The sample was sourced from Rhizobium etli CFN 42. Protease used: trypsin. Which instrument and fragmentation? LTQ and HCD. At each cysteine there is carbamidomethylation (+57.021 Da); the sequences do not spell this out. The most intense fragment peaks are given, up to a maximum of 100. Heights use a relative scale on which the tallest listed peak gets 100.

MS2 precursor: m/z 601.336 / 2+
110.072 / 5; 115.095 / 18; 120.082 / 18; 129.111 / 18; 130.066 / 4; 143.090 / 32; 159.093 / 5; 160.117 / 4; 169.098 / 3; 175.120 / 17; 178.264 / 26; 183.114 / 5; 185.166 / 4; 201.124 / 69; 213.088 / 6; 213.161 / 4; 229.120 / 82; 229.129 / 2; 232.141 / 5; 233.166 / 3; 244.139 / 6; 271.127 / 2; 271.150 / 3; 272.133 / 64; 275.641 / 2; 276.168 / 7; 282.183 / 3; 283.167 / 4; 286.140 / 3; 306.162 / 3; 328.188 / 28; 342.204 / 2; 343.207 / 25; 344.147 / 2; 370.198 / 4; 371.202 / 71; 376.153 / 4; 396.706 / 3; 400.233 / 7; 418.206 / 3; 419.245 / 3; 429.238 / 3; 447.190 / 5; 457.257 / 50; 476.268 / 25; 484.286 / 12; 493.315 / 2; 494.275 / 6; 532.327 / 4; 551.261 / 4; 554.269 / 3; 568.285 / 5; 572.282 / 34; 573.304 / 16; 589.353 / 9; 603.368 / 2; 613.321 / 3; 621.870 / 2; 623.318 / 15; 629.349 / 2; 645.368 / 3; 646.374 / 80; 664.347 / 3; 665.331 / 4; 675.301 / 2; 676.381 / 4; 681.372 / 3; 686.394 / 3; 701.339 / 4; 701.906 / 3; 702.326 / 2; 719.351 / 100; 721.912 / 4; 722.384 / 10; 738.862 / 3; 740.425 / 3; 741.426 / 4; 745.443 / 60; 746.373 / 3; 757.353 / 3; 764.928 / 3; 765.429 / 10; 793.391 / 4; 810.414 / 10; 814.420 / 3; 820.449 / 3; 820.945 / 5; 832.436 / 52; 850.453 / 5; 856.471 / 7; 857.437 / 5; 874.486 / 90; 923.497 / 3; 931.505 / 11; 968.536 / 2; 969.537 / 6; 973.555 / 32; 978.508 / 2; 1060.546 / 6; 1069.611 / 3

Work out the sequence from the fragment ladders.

Neutral mass 1200.657 Da (precursor m/z 601.336, 2+).

y-ion ladder, read starting at the C-terminus, from H2O plus a proton (19.018):
y1 175.120: +156.102 = R
y2 306.162: +131.042 = M
y3 419.245: +113.083 = L/I
y4 476.268: +57.023 = G
y5 589.353: +113.085 = L/I
y6 646.374: +57.021 = G
y7 745.443: +99.069 = V
y8 874.486: +129.043 = E
y9 973.555: +99.069 = V
Taking the last y ion from MH+ leaves 228.11 = possibly D + L/I, or E + V, or M + P

From the N-terminus, the b series, with one proton (1.007) as its origin:
b2 229.120: +228.113 = possibly D + L/I, or E + V, or M + P
b3 328.188: +99.068 = V
b? 613.321: +285.133 = possibly E + R, or V + W

From these steps alone: [228.113 Da]VEVGLGLMR. L = Leu or Ile.

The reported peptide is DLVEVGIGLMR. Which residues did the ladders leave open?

The gap of 228.113 is DL, calculated 228.111.
The whole peptide comes to 1200.654 Da, against 1200.657 measured.

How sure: confident, 99%
Assignments: 175.12 is y1, 201.12 is a2, 229.12 is b2, 286.14 is int. EVG, 306.16 is y2, 328.19 is b3, 342.20 is int. LVE, 419.25 is y3, 429.24 is y8-NH3++, 476.27 is y4, 589.35 is y5, 613.32 is b6, 629.35 is y6-NH3, 646.37 is y6, 745.44 is y7, 856.47 is y8-H2O, 874.49 is y8, 973.56 is y9, 1069.61 is y10-NH3